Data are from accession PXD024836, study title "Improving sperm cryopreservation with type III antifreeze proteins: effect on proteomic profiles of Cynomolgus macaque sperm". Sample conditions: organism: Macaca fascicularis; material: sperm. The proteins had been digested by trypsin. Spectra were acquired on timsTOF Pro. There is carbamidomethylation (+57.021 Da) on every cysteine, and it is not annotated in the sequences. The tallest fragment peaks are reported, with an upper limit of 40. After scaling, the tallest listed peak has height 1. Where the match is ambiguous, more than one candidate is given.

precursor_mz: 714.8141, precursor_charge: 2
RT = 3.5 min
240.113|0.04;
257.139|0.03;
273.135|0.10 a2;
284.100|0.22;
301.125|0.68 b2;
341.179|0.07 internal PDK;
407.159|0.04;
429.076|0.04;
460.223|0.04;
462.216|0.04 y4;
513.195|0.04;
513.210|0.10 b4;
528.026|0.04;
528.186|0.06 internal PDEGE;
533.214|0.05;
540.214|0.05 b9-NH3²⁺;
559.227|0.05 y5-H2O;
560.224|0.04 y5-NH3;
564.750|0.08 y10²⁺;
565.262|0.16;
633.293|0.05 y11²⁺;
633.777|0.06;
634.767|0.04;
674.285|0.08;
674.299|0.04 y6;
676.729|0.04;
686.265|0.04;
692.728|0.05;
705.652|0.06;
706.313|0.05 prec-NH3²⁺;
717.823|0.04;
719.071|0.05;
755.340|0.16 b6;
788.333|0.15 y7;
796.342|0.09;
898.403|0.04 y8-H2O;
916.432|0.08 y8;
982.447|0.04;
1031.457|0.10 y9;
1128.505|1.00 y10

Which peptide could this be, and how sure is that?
{"YHPDKNPDEGEK": 0.99}